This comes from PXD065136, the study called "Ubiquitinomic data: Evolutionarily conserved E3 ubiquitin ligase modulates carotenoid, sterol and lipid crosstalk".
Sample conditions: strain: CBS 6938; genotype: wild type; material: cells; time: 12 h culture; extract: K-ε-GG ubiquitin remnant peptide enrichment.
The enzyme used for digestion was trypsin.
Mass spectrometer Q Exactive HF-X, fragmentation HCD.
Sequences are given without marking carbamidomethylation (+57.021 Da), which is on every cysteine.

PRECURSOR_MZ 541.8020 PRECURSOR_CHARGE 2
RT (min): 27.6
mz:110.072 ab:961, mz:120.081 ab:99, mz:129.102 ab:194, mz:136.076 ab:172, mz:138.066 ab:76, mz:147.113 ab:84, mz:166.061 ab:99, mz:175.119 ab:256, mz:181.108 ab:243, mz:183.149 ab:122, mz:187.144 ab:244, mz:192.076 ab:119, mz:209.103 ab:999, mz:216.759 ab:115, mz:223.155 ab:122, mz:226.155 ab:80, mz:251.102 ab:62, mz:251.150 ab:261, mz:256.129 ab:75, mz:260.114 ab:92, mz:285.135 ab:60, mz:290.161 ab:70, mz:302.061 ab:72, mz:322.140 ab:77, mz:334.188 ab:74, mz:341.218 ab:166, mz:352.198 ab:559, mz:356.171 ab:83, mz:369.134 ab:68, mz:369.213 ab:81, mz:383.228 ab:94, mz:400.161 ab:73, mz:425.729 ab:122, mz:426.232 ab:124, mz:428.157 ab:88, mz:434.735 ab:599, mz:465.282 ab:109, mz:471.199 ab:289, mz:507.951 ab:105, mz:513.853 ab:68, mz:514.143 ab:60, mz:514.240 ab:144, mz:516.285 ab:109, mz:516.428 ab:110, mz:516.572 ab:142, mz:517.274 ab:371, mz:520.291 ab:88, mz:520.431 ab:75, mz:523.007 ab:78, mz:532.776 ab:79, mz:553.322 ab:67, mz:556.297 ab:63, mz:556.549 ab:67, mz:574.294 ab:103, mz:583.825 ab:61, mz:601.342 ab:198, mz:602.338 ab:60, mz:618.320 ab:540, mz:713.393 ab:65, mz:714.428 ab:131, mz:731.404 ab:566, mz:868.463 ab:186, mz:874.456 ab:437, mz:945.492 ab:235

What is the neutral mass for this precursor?
From (m/z − 1.00728) × 2 we get 1081.589 Da.

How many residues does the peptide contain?
It has 10 residues.

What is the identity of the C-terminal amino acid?
Arginine [R].

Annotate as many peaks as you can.
110.072	imm(H)
434.735	y8²⁺
731.404	y7
352.198	b3
618.320	y6
517.274	y5
251.150	internal LH
175.119	y1
187.144	a2
868.463	y8
426.232	y8-H2O²⁺ iso1
223.155	internal LH-CO
425.729	y8-H2O²⁺
465.282	b4
256.129	internal PTG
334.188	b3-H2O
713.393	y7-H2O

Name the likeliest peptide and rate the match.
TLHLTPTGSR, almost certain

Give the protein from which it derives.
RNA helicase (A0A0F7SGI6), residues 549 to 558.

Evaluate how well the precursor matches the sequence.
Theoretical m/z 541.8013; mass error +1.3 ppm.

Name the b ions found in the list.
b3 and b4.

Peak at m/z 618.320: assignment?
The peak at m/z 618.320 belongs to y6, i.e. the last 6 residues (TPTGSR), charge 1+.